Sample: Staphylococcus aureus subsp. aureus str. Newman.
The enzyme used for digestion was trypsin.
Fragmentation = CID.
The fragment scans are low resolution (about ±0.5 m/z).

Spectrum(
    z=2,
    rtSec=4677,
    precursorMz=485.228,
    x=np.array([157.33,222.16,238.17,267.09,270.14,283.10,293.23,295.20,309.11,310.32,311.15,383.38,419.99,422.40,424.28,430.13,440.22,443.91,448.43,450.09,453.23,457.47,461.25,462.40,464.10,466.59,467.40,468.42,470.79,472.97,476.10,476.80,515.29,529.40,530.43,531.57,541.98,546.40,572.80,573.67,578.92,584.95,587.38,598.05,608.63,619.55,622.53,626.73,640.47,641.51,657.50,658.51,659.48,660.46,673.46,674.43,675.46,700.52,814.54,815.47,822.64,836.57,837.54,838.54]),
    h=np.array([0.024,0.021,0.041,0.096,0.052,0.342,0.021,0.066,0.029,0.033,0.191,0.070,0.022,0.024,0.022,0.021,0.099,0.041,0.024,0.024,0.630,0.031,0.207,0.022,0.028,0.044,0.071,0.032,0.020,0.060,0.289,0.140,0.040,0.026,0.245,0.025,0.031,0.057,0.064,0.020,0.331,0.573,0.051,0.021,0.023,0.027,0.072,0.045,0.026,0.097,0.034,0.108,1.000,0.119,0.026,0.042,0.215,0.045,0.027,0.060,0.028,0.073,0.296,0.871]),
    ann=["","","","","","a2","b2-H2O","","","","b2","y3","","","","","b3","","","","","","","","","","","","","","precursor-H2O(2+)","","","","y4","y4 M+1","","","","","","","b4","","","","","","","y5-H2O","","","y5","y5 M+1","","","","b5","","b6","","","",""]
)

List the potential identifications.
M[Oxidation]YEFLDK[Label:13C(6)15N(2)]
Certainty: 99%

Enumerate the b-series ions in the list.
b2, b3, b4, b5 and b6.

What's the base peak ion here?
Ion y5 is the peak at m/z 659.48: the last 5 residues (EFLDK), charge 1+.

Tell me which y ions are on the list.
y3, y4 and y5.

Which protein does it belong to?
Large ribosomal subunit protein uL5 (rplE, A6QJ80), residues 96 to 102.